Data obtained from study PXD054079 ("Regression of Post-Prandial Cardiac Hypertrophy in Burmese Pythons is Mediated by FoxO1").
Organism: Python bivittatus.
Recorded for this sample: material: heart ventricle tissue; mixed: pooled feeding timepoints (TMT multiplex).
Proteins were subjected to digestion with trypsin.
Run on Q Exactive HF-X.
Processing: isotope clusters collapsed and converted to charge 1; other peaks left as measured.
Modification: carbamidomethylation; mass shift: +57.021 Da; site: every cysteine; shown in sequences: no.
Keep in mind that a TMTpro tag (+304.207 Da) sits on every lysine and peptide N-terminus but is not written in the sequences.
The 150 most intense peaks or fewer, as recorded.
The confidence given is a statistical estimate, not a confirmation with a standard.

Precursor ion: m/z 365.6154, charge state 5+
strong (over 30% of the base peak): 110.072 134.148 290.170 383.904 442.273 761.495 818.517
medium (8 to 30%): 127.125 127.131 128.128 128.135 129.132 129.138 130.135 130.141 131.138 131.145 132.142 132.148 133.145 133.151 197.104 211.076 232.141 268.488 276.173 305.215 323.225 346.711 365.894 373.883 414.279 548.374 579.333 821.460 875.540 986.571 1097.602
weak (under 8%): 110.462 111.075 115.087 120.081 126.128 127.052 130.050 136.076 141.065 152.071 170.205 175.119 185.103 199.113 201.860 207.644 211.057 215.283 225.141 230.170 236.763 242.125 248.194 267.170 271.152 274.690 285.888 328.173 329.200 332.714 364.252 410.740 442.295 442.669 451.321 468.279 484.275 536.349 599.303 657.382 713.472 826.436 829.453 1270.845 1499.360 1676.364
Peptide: HHLEQGGGRPK
Confidence in the match: 0.99
Not ruled out: none found
Chemical formula: C67[13C]14H132N22[15N]4O21 | Monoisotopic mass: 1823.0411 Da | Intensity explained: 70% | Backbone bonds with an ion: 9 of 10 | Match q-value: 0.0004 | Neutral mass: 1823.041 Da
Annotated peaks: 451.32 (y_1) | 548.37 (y_2) | 274.69 (y_2^2+) | 761.50 (y_4) | 818.52 (y_5) | 875.54 (y_6) | 442.27 (b_1) | 579.33 (b_2) | 290.17 (b_2^2+) | 346.71 (b_3^2+) | 821.46 (b_4) | 986.57 (y_7-NH3) | 414.28 (a_1) | 271.15 (GGR internal) | 328.17 (GGGR internal) | 110.07 (imm H) | 305.22 (cleaved tag) | 126.13 (reporter) | 127.13 (reporter) | 127.13 (reporter) | 128.13 (reporter) | 128.14 (reporter) | 129.13 (reporter) | 129.14 (reporter) | 130.14 (reporter) | 130.14 (reporter) | 131.14 (reporter) | 131.15 (reporter) | 132.14 (reporter) | 132.15 (reporter) | 133.15 (reporter) | 133.15 (reporter) | 134.15 (reporter) | 111.08 (imm H isotope)